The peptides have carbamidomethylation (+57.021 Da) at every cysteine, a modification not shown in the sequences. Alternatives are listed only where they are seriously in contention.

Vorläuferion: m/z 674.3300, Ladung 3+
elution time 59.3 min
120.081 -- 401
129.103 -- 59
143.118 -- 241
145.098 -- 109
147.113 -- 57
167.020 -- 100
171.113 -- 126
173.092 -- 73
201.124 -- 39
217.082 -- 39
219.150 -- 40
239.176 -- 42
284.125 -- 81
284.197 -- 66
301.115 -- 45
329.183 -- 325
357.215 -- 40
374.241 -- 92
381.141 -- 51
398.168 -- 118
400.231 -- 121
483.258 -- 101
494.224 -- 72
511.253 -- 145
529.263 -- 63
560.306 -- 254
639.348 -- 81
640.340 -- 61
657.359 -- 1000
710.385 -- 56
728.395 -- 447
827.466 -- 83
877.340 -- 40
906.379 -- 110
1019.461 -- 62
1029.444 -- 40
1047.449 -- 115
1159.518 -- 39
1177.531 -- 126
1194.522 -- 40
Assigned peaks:
147.11 → y1 +K
374.24 → y3 +NL
560.31 → y5 +GE
657.36 → y6 +P
329.18 → y6++
728.40 → y7 +A
827.47 → y8 +V
171.11 → b2 +GI
284.20 → b3 +L
1047.45 → b10
1194.52 → b11 +F
129.10 → y1-H2O
357.22 → y3-NH3
639.35 → y6-H2O
710.39 → y7-H2O
1029.44 → b10-H2O
143.12 → a2
1019.46 → a10
201.12 → internal LS
217.08 → internal DT
284.13 → internal PGE
301.12 → internal GEN
398.17 → internal PGEN
511.25 → internal PGENL
120.08 → F immonium
Interpretation: GILSDDTETDFVAPGENLK [confident]
Modified residues: none
Monoisotopic mass: 2019.9637 Da
Error: +2.2 ppm
Cleavages seen: 9 of 18
From protein: Eukaryotic peptide chain release factor GTP-binding subunit ERF3B (GSPT2, Q8IYD1)
Position in protein: 474-492
Neutral mass: 2019.968 Da

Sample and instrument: The material is from Homo sapiens. Fragmentation type: HCD.